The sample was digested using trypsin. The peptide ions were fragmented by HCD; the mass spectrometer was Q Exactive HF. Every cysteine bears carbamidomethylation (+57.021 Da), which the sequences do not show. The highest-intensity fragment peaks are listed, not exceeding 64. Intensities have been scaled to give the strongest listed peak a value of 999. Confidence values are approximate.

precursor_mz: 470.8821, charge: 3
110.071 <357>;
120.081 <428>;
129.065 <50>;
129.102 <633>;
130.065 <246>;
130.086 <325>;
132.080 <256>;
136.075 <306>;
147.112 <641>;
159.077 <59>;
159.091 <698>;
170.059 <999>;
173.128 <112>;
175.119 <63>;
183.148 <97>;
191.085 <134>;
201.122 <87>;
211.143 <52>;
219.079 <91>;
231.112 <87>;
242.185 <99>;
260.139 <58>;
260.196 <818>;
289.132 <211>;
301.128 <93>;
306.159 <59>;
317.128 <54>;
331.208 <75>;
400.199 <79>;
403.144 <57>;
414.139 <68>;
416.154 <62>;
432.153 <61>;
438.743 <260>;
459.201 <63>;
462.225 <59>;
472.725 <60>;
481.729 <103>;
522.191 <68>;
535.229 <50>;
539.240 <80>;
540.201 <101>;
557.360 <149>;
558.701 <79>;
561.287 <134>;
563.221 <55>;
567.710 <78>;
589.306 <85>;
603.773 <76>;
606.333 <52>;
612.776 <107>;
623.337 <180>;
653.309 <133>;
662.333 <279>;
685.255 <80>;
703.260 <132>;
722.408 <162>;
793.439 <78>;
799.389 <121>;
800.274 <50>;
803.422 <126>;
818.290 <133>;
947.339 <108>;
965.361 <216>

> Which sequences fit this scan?
WFDYHTGEDIK 99%

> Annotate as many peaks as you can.
immonium H at 110.071; immonium F at 120.081; y1-H2O at 129.102; y1-NH3 at 130.086; immonium Y at 136.075; y1 at 147.112; int TG at 159.077; immonium W at 159.091; y2-H2O at 242.185; y2 at 260.196; int YH at 301.128; a2 at 306.159; y7++ at 400.199; int TGED at 403.144; int DYH at 416.154; y8-H2O++ at 472.725; y8++ at 481.729; y9++ at 539.240; y5 at 561.287; int FDYH at 563.221; y10-H2O++ at 603.773; y10++ at 612.776; y6 at 662.333; y7 at 799.389

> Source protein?
Sucrase-isomaltase, intestinal (Sis, F8VQM5, Mus musculus), residues 1647 to 1657.

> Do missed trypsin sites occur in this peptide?
No, none.

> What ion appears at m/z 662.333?
The peak at m/z 662.333 belongs to y6, i.e. the last 6 residues (TGEDIK), charge 1+.

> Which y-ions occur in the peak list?
y1, y2, y5, y6, y7, y8, y9 and y10.